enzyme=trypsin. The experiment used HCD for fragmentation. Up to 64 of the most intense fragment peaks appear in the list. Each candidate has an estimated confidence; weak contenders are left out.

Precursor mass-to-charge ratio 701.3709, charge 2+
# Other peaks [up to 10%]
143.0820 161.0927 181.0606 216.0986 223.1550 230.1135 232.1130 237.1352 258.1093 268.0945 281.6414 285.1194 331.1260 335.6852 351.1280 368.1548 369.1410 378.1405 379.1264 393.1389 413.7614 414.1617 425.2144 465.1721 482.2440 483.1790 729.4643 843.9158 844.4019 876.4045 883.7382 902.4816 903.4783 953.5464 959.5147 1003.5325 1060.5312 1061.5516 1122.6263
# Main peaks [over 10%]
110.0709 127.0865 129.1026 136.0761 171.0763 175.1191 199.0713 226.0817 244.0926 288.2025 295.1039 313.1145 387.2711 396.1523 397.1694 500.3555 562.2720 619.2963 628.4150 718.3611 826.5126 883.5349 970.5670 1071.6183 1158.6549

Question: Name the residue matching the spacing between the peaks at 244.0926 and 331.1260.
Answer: The peaks are 87.0334 apart, matching serine (S) with residue mass 87.0320.

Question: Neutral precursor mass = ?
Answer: Take the m/z, subtract 1.00728, multiply what remains by 2, and you get 1400.727 Da.

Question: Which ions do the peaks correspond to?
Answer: y1 175.1191; y2 288.2025; y3 387.2711; y4 500.3555; y5 628.4150; y6 729.4643; y7 826.5126; y7^2 413.7614; y8 883.5349; y9 970.5670; y10 1071.6183; y11 1158.6549; b2 244.0926; b3 331.1260; y9-NH3 953.5464; b2-H2O 226.0817; b3-H2O 313.1145; b4-H2O 414.1617; a2 216.0986; TQ internal 230.1135

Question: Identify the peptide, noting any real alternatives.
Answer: ENSTSGPTQLVLR - very strong

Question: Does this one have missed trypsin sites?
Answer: There are none.

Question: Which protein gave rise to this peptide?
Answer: F-box-like/WD repeat-containing protein TBL1XR1 (Tbl1xr1, Q8BHJ5), residues 200 to 212.